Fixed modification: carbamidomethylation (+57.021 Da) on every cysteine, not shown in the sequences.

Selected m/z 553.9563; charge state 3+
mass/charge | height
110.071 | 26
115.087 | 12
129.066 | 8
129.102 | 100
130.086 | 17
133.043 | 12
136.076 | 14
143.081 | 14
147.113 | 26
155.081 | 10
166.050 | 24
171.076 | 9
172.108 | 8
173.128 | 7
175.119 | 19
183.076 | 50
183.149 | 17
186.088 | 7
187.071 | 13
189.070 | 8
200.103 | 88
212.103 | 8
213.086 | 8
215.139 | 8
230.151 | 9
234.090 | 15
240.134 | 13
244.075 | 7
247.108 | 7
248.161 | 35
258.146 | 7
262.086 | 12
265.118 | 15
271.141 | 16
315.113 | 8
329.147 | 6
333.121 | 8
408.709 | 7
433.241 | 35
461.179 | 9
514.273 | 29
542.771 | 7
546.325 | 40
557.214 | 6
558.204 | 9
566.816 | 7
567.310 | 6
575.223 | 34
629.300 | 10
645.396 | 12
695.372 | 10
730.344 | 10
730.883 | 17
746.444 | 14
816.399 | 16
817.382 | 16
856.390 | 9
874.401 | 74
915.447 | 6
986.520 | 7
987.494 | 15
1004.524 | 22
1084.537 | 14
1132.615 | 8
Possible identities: {"AQAAGEKEETVLGQTK": "secure, 99%"}
Molecular formula: C69H118N20O27; Calculated mass: 1658.8475 Da; Backbone bonds with an ion: 10 of 15; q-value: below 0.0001; Species: Oryctolagus cuniculus; Order not fixed by the main ion series: A1-Q2, A4-E6, G13-Q14
Peaks accounted for: y1 +K 147.113; y2 +T 248.161; y4 +GQ 433.241; y5 +L 546.325; y6 +V 645.396; y7 +T 746.444; y9 +EE 1004.524; y10 +K 1132.615; y10^2 566.816; y13^2 +AGE 695.372; y14^2 +A 730.883; b2 +AQ 200.103; b3 +A 271.141; y1-18 129.102; y1-17 130.086; y2-18 230.151; y9-18 986.520; y9-17 987.494; b2-17 183.076; a2 172.108; int(AAGE) 329.147
Probably co-isolated: CTAQNPLGSTDTHTR (3+), giving y1 175.119; b2 262.086; b3 333.121; b4 461.179; y4 514.273; b5 575.223; y5 629.300; y6 730.344; y7 817.382; y8 874.401; y10 1084.537

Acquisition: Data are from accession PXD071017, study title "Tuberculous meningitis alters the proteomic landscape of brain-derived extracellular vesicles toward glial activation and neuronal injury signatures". The sample is from Oryctolagus cuniculus. Digestion of the proteins employed trypsin. The data come from Orbitrap Exploris 240.